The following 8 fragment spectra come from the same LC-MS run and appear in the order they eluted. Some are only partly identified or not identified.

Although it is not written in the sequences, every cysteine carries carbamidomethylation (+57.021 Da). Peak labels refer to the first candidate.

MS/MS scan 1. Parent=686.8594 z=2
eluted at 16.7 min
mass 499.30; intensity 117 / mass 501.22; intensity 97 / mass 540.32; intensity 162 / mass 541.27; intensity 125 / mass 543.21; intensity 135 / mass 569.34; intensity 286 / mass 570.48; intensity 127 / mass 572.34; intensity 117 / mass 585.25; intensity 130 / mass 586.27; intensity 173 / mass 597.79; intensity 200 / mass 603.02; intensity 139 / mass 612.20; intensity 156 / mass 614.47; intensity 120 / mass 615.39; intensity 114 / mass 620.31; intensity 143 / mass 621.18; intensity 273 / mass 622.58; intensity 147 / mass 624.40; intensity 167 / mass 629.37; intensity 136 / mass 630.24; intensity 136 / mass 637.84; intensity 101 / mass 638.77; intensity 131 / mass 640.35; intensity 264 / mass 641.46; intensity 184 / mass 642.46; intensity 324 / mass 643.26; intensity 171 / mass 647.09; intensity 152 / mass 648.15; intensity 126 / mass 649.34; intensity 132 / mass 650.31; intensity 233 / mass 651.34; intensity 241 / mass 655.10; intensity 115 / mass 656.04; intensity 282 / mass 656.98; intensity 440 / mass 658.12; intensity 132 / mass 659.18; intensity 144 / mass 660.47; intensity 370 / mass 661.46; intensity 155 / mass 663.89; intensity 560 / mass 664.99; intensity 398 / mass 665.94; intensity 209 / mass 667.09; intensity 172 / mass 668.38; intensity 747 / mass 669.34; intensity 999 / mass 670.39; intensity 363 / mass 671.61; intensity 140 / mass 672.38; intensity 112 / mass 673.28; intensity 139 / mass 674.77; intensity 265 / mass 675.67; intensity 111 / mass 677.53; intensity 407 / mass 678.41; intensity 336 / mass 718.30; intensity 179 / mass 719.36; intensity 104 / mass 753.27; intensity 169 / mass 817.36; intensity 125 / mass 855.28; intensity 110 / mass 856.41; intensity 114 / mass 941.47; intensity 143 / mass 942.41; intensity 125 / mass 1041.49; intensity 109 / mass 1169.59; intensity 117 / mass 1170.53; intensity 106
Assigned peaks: {"941.47": "b11", "569.34": "y5-NH3", "640.35": "y6-NH3", "585.25": "b7-H2O", "586.27": "y5 or b7-NH3", "677.53": "parent-H2O 2+", "570.48": "y5-NH3 13C"}
Interpretation: GASQAGMLAPGTRR (0.70)

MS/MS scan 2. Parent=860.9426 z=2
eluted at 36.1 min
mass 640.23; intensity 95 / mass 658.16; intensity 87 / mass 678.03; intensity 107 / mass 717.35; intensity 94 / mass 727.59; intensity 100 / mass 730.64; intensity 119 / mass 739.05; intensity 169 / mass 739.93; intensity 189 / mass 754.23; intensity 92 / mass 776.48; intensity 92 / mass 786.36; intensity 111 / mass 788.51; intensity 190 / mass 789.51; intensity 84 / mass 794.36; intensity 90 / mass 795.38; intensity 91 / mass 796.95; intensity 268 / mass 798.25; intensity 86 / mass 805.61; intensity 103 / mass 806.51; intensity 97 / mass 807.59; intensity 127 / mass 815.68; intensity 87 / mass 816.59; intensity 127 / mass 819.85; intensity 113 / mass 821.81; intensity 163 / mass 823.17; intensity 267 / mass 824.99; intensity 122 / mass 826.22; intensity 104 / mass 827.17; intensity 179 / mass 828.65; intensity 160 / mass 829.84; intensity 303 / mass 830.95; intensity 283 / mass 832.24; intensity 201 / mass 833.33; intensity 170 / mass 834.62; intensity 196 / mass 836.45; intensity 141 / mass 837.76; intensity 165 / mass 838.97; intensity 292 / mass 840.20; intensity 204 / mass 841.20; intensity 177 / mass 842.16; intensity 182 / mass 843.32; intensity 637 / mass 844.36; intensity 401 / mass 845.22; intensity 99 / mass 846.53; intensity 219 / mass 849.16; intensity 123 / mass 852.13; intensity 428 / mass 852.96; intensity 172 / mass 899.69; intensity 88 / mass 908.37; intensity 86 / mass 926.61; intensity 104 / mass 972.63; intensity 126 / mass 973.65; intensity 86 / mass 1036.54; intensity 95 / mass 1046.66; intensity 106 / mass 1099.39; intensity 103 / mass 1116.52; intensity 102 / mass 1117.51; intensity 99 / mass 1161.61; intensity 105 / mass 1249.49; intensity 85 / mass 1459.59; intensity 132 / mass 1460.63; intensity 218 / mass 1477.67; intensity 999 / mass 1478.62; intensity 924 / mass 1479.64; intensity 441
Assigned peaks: {"1249.49": "b10", "1477.67": "b12", "1161.61": "y10-NH3", "1460.63": "b12-NH3", "852.13": "parent-H2O 2+", "1478.62": "b12 13C"}
Interpretation: ERKESLDVYELDPK (0.60)

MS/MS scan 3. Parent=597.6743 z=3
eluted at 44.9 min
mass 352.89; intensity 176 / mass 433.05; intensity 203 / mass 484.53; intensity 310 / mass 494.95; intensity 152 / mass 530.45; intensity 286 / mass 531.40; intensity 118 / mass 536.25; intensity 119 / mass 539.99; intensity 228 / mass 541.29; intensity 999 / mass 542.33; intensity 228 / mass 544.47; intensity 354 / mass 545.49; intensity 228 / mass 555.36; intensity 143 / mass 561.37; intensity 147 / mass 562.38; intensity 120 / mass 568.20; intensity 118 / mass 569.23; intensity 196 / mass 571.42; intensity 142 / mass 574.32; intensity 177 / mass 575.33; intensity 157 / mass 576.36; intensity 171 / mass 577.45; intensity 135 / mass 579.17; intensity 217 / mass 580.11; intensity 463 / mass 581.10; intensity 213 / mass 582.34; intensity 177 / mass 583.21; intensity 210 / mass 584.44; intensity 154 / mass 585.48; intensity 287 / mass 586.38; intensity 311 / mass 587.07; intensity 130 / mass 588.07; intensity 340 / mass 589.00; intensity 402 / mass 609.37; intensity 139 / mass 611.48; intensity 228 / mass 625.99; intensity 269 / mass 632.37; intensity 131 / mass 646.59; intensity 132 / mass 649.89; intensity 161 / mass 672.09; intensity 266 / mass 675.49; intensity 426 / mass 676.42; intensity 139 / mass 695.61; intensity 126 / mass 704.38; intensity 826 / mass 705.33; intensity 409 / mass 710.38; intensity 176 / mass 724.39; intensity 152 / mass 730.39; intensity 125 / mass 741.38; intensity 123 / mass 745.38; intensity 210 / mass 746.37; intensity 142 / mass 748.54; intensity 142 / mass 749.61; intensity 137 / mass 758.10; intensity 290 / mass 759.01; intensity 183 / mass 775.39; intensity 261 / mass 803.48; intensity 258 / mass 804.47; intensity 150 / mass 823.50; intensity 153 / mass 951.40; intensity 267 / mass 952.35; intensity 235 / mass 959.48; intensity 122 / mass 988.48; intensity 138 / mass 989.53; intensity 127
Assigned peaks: {"541.29": "y5", "704.38": "y6", "803.48": "y7", "580.11": "y11 2+", "775.39": "y14 2+", "632.37": "b5", "745.38": "b6", "988.48": "b9", "494.95": "b9 2+", "544.47": "b10 2+", "625.99": "b11 2+", "542.33": "y5 13C", "705.33": "y6 13C", "804.47": "y7 13C"}
Interpretation: LKYQVIGGEVYPPTVK (0.90)

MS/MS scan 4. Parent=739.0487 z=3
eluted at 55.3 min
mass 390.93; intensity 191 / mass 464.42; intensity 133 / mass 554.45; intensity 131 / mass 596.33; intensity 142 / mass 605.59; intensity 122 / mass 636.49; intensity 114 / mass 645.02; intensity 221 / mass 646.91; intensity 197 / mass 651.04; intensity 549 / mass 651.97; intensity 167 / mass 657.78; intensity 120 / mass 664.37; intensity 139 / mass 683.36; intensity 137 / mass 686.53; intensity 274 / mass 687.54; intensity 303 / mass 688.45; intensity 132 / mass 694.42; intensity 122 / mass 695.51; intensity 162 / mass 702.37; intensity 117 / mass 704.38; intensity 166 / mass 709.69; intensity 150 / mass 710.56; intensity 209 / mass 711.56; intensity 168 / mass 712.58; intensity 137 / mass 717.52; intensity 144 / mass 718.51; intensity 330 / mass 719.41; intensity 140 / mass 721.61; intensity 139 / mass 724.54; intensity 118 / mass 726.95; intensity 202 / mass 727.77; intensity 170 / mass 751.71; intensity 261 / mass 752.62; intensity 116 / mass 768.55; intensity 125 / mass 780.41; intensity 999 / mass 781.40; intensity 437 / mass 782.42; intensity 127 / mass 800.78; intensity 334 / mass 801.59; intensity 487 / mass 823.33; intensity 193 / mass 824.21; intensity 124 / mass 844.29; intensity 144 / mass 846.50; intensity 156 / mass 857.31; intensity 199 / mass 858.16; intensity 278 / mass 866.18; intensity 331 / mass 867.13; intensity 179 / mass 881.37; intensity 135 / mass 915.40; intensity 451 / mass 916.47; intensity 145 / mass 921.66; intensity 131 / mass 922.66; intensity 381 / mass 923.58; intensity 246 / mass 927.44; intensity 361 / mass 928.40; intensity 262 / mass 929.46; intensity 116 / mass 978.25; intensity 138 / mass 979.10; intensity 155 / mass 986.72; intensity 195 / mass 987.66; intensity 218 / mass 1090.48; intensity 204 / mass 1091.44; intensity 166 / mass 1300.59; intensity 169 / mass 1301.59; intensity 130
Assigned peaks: {"683.36": "y5", "780.41": "y6", "927.44": "y7", "464.42": "y7 2+", "1090.48": "y8", "1300.59": "y10", "651.04": "y10 2+", "686.53": "y11 2+", "866.18": "y14 2+", "922.66": "y15 2+", "844.29": "b7", "915.40": "b8", "645.02": "b11 2+", "718.51": "b12 2+", "664.37": "b6-NH3", "554.45": "y4 or b10-H2O 2+", "781.40": "y6 13C", "916.47": "b8 13C", "928.40": "y7 13C", "1091.44": "y8 13C", "1301.59": "y10 13C"}
Interpretation: NKQNPVYAPLYFPEELHR (0.99)

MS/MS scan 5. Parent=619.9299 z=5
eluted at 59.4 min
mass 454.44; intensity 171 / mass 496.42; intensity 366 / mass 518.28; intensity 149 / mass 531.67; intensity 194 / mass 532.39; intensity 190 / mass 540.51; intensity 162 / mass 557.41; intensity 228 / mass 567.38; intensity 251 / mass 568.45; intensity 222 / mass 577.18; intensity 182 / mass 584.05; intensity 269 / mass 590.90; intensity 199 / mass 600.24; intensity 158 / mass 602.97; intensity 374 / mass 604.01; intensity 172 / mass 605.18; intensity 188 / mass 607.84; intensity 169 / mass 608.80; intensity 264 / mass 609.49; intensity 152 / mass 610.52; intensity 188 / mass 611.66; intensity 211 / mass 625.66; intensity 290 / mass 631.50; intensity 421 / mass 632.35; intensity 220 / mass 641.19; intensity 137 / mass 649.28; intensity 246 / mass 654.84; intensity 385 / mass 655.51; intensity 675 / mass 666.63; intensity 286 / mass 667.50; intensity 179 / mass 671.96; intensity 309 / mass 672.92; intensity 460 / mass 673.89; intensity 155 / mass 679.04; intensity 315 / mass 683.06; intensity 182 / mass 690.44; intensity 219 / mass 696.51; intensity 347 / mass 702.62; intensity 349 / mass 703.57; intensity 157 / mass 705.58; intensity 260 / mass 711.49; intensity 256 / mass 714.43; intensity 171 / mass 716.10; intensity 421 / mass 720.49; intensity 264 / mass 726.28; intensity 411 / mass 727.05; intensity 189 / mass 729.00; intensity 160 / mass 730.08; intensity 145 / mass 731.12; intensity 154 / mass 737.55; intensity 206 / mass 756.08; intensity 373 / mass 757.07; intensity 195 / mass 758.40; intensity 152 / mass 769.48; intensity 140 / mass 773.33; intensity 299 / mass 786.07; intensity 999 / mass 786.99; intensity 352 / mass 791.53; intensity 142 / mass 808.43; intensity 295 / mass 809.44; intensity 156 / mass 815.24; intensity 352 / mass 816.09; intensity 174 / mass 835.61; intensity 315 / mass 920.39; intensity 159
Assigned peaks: {"714.43": "y7", "756.08": "y17 2+", "791.53": "y18 2+", "631.50": "y22 3+", "679.04": "y24 3+", "726.28": "y26 3+", "518.28": "b5", "773.33": "b8", "920.39": "b9"}
Interpretation: AFLADPSAFAAAAPAAAATTAAPAAAAAPAKAEAK (0.90)

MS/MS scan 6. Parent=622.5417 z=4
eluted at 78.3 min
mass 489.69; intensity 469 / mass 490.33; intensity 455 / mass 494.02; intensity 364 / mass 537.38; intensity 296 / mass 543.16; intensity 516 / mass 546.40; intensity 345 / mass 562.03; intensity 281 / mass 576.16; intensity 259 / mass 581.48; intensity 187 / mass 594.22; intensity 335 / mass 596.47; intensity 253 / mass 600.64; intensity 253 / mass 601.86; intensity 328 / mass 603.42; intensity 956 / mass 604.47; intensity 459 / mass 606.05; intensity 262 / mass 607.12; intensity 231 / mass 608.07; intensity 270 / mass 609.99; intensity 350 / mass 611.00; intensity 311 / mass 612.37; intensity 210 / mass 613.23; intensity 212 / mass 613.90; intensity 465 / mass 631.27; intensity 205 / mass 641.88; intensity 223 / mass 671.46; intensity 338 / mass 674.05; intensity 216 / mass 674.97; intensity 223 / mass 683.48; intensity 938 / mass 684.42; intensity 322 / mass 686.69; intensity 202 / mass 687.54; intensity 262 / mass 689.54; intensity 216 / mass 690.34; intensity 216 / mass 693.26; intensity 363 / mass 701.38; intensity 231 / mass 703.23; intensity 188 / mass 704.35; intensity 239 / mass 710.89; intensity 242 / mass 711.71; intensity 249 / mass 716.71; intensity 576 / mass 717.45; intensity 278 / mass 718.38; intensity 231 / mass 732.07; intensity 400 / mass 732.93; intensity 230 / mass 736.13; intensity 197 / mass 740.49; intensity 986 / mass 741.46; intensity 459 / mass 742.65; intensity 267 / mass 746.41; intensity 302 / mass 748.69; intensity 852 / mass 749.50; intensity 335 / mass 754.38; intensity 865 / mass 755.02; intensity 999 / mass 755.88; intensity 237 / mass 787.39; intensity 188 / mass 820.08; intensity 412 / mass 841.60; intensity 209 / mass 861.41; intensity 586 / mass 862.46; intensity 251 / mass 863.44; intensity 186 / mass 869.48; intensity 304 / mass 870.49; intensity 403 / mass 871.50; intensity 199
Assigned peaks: {"603.42": "y10 2+", "683.48": "y11 2+", "740.49": "y12 2+", "631.27": "b6", "746.41": "b7", "861.41": "b8", "562.03": "b10 2+", "641.88": "b11 2+", "862.46": "b8 13C"}
Interpretation: LLLAGYDDFNCNIWDAMKGDR (0.99)

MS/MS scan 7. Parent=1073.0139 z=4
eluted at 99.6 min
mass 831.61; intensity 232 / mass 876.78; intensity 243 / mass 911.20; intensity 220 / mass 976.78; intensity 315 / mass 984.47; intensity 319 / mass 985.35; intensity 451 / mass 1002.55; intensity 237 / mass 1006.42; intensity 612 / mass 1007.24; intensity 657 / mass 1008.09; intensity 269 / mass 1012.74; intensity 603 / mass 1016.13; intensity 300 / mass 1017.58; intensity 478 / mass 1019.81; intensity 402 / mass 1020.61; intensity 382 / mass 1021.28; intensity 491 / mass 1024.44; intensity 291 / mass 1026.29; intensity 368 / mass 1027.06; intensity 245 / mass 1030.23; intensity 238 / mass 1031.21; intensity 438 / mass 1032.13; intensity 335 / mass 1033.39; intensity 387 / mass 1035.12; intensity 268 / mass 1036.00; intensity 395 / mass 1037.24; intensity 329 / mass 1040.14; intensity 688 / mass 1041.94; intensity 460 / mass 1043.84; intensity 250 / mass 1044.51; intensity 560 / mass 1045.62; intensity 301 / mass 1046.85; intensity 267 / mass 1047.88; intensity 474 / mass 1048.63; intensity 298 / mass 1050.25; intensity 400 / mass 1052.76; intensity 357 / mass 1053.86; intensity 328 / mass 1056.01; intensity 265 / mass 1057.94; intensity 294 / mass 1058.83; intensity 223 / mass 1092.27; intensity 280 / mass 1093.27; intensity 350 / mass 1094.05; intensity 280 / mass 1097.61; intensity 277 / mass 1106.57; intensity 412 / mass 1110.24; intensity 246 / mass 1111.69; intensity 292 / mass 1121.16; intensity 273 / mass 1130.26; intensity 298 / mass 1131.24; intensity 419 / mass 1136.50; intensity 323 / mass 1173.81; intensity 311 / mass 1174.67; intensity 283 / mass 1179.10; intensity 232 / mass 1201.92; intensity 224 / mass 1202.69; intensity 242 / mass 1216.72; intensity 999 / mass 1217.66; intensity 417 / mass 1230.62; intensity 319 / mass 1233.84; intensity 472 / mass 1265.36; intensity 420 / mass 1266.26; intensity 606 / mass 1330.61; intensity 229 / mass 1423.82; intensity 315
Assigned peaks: {"831.61": "y7", "1041.94": "y19 2+", "1173.81": "y21 2+", "1230.62": "y22 2+", "1330.61": "y24 2+", "1202.69": "b11", "1092.27": "y20 2+ or y30 3+"}
Interpretation: GSVHDFPEFDANQDAEALYTAMKGFGSDKESILELITSR (0.90)

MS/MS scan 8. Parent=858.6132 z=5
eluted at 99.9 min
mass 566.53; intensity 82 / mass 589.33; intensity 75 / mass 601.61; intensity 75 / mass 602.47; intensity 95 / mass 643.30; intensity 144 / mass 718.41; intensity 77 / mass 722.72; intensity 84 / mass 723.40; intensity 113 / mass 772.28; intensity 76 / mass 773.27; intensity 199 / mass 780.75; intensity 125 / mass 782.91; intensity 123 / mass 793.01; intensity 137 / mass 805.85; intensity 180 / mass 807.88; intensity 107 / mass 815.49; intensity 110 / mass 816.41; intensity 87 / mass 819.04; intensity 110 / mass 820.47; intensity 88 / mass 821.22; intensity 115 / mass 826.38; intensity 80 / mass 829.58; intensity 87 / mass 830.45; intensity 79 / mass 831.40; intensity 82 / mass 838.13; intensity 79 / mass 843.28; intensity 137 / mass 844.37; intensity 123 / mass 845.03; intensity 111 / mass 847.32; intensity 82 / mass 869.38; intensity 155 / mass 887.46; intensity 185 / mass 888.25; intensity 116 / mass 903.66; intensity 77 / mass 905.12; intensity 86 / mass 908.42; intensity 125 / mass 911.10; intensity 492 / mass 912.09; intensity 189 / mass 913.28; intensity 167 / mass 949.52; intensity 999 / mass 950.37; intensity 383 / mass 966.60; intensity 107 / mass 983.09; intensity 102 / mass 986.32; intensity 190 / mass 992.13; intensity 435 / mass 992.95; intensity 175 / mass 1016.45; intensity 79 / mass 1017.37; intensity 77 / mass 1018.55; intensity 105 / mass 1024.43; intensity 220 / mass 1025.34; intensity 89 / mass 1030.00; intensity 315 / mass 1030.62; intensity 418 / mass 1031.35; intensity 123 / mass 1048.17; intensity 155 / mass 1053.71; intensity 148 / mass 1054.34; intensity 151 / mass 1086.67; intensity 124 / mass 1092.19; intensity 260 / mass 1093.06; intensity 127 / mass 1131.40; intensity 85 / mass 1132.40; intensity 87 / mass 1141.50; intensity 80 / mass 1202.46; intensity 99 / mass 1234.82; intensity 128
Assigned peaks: {"589.33": "y5", "718.41": "y6", "831.40": "y7", "911.10": "y25 3+", "949.52": "y26 3+", "992.13": "y27 3+", "1030.00": "y28 3+", "643.30": "b6", "869.38": "b8", "1016.45": "b9", "1131.40": "b10", "566.53": "b10 2+", "1202.46": "b11", "1092.19": "y20 2+ or y30 3+"}
Interpretation: GSVHDFPEFDANQDAEALYTAMKGFGSDKESILELITSR (0.90)

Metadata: Sample species: Mus musculus. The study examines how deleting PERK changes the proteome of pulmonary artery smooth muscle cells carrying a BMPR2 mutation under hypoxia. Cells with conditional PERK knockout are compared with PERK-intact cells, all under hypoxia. Sample conditions: material: pulmonary artery smooth muscle cells; genotype: BMPR2 mutant, PERK conditional knockout; treatment: hypoxia. Enzyme used for proteolysis: trypsin. Mass spectrometer used: Orbitrap Fusion ETD. Fragment masses are of low resolution, good to about 0.5 m/z.